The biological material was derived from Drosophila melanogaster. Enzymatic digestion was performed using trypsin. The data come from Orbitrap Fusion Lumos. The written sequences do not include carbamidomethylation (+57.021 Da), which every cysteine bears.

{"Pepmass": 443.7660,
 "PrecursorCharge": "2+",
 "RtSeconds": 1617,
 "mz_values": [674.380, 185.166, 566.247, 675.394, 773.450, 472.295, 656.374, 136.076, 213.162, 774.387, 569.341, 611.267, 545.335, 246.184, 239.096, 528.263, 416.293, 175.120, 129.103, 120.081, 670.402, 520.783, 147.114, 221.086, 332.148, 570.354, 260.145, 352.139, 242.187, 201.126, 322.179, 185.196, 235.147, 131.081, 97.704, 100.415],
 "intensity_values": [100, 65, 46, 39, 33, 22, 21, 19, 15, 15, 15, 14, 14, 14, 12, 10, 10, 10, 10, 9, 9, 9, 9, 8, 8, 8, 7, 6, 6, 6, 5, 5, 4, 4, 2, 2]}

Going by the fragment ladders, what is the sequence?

Precursor m/z = 443.7660, charge = 2+, neutral mass = 885.517 Da.

The y series goes from the C-terminus, and its starting value is water plus a proton (19.018):
y1 147.114: +128.096 = K
y2 246.184: +99.070 = V
y4 416.293: +170.109 = maybe A + V, or G + L/I; order not shown
y5 545.335: +129.042 = E
y6 674.380: +129.045 = E
y7 773.450: +99.070 = V
Step from the last y ion to MH+: 113.07 = L/I

So far the sequence reads LVEE[170.109]VK, with masses in place of the unread parts. I and L are not distinguished.

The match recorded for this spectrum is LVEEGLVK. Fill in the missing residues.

GL weighs 170.106, for the gap of 170.109.
Whole peptide: calculated 885.517 Da, measured 885.517.

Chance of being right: 99%
Ions assigned:
129.103: y_1-H2O+
147.114: y_1+
185.166: a_2+
213.162: b_2+
246.184: y_2+
416.293: y_4+
545.335: y_5+
656.374: y_6-H2O+
674.380: y_6+
773.450: y_7+